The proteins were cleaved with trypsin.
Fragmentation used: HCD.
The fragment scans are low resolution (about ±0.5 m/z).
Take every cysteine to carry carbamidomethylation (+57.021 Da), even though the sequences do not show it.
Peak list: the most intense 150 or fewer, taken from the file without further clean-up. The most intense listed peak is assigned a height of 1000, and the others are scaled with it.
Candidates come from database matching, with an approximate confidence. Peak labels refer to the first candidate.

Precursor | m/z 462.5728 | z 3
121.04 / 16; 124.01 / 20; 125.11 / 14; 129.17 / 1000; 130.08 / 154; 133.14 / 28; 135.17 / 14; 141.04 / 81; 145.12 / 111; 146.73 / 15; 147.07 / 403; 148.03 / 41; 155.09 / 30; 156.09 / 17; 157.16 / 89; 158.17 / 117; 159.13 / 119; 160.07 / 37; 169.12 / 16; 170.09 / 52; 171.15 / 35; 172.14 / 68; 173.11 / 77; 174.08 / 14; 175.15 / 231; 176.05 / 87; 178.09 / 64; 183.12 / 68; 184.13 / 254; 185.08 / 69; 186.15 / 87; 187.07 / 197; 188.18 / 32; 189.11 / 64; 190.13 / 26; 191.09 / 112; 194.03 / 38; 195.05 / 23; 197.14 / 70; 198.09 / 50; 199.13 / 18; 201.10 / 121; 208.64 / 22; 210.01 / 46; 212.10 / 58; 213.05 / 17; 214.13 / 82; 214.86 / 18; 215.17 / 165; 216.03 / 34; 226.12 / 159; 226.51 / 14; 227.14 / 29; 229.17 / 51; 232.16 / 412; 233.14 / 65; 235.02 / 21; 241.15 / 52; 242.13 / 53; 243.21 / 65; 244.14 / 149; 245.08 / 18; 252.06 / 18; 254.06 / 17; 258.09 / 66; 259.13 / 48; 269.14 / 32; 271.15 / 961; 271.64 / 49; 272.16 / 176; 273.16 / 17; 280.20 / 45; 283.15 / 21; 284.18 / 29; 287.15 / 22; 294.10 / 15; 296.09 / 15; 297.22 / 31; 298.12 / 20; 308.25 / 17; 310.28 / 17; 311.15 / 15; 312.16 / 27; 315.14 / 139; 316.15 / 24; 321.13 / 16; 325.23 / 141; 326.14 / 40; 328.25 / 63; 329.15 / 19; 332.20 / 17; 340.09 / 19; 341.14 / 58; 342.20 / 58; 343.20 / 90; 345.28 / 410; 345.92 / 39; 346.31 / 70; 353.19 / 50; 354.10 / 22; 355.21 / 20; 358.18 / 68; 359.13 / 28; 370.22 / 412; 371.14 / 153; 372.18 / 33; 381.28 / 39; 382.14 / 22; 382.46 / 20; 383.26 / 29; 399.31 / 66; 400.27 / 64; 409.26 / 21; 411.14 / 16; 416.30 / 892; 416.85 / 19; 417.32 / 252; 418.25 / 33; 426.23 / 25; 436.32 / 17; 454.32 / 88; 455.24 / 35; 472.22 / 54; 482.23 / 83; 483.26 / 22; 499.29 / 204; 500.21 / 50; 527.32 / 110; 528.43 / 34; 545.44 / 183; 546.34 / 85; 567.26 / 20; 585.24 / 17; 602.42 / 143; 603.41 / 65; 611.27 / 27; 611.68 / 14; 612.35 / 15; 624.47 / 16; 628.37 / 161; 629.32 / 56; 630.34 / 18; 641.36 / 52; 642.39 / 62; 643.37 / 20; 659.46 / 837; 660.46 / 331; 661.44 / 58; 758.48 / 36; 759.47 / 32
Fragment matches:
| m/z | ion |
|---|---|
| 175.15 | y1 +R |
| 232.16 | y2 +G |
| 145.12 | y3^2 +G |
| 758.48 | y8 |
| 129.17 | b2 +AG |
| 242.13 | b3 +L |
| 628.37 | b6 +EQE |
| 157.16 | y1-18 |
| 215.17 | y2-17 |
| 271.15 | y3-18 |
| 370.22 | y4-18 |
| 482.23 | b5-17 |
| 343.20 | a4 |
| 214.13 | y2-18 or a3 |
| 483.26 | b5-17 13C |
Peptide candidates:
1. AGLEQELEAGVGGR, probability 60%
2. AQAELEAQELQR, probability 35%
Another sequence also explains some of the peaks.
Neutral mass: 1384.697 Da